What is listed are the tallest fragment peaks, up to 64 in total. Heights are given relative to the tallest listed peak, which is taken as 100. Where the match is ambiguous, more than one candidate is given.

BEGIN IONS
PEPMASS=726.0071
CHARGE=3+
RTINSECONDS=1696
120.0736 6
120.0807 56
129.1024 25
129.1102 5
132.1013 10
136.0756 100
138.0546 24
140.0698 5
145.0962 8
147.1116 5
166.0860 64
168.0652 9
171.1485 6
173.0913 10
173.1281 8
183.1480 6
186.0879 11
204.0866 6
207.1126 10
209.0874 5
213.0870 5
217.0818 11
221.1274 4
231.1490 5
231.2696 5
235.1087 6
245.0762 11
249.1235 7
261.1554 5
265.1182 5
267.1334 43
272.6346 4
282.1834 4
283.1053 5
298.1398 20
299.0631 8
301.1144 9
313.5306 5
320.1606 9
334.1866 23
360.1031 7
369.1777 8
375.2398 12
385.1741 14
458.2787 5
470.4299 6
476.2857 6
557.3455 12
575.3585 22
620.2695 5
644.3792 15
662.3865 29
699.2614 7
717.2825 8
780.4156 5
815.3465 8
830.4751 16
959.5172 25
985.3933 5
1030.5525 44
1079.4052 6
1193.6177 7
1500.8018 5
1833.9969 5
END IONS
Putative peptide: KFVTVSPAEAYTDEDGQATF (near certain, 99%)
Formula: C97H142N22O35; Theoretical neutral mass: 2175.0008 Da; Matched intensity: 71%; Cleavages seen: 10 of 19; Source protein: Big-1 domain-containing protein (BIY37_01210, A0A1V6M312); Position in protein: 10-29; Organism: Candidatus Brocadia; Precursor neutral mass: 2174.999 Da; Specificity: one end was not made by the enzyme; Residues whose order the peaks leave open: K1-V3, P7-A8, T12-A18
Assignments:
- 166.0860: y1
- 267.1334: y2
- 375.2398: b3
- 476.2857: b4
- 575.3585: b5
- 662.3865: b6
- 830.4751: b8
- 959.5172: b9
- 1030.5525: b10
- 1193.6177: b11
- 249.1235: y2-H2O
- 320.1606: y3-H2O
- 620.2695: y6-H2O
- 458.2787: b4-H2O
- 557.3455: b5-H2O
- 644.3792: b6-H2O
- 145.0962: internal-AT-CO
- 173.0913: internal-AT
- 186.0879: internal-GQ
- 207.1126: internal-AY-CO
- 217.0818: internal-TD
- 235.1087: internal-AY
- 245.0762: internal-DE
- 265.1182: internal-YT
- 298.1398: internal-PAE
- 301.1144: internal-DGQ
- 360.1031: internal-DED
- 369.1777: internal-PAEA
- 385.1741: internal-SPAE
- 120.0807: Imm-F
- 136.0756: Imm-Y

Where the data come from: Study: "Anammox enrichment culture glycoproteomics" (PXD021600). The study's record names Candidatus Kuenenia stuttgartensis and Candidatus Brocadia sapporoensis. Sample details: material: enrichment culture biomass. Enzymatic digestion was performed using trypsin. Peptides were fragmented with HCD and the spectra were recorded on Q Exactive.